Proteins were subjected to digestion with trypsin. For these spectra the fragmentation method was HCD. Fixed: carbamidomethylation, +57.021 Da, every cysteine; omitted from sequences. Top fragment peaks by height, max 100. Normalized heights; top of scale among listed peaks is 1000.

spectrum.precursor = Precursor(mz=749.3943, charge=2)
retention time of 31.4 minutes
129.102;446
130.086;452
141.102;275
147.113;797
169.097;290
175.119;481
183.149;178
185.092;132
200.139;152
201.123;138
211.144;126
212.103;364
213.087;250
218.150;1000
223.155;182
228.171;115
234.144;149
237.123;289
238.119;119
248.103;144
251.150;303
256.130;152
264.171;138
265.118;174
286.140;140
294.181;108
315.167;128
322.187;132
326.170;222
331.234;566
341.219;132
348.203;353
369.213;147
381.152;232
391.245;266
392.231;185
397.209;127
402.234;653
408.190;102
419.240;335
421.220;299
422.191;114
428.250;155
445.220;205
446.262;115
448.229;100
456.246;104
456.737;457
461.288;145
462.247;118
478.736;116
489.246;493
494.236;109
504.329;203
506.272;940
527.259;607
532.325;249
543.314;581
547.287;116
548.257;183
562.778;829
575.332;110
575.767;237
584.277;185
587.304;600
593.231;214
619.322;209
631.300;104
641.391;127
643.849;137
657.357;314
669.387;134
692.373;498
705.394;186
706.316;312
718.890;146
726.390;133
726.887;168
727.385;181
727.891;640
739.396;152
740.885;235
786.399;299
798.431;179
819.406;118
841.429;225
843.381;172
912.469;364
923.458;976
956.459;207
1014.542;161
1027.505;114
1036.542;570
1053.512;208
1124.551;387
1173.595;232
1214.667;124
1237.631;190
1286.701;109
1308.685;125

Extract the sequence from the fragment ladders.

The neutral mass calculated from the precursor m/z 749.3943 and charge 2+ is 1496.774 Da.

Beginning at water plus a proton (19.018), read the y ions from the C-terminus:
y1 147.113: +128.095 = K
y2 218.150: +71.037 = A
y3 331.234: +113.084 = L/I
y4 446.262: +115.028 = D
y5 543.314: +97.052 = P
y6 657.357: +114.043 = N
y7 786.399: +129.042 = E
y8 923.458: +137.059 = H
y9 1036.542: +113.084 = L/I
y10 1173.595: +137.053 = H
What is left from the last y ion to MH+: 324.19 = an unread stretch

b ions: N-terminus first, starting mass one proton (1.007):
b2 212.103: +211.096 = a gap that fits N + P (order open)
b4 462.247: +250.144 = a gap that fits H + L/I (order open)
b5 575.332: +113.085 = L/I
b7 841.429: +266.097 = a gap that fits E + H (order open)

b 212.103 plus y 1173.595 differs from the neutral mass plus two protons by 113.09 = L/I

These steps get as far as [211.096]LHLHENPDLAK, leaving the gaps open. Each L may be isoleucine.

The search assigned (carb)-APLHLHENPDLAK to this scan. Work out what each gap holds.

(carb)-AP accounts for the 211.096 gap (calc. 211.096).
Whole peptide: calculated 1496.774 Da, measured 1496.774.

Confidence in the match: 99%
Annotated peaks: 129.102 [y1-18], 130.086 [y1-17], 147.113 [y1], 200.139 [y2-18], 201.123 [y2-17], 212.103 [b2], 218.150 [y2], 326.170 [PDL internal], 331.234 [y3], 348.203 [PLH internal], 381.152 [HEN internal], 397.209 [PDLA internal], 421.220 [b7^2], 428.250 [y4-18], 446.262 [y4], 461.288 [PLHL internal], 462.247 [b4], 494.236 [LHEN internal], 543.314 [y5], 575.332 [b5], 575.767 [b10-17^2], 584.277 [b10^2], 587.304 [y10^2], 643.849 [y11^2], 657.357 [y6], 692.373 [y12^2], 727.385 [PLHLHE internal], 740.885 [precursor-17^2], 786.399 [y7], 841.429 [b7], 923.458 [y8], 1036.542 [y9], 1173.595 [y10]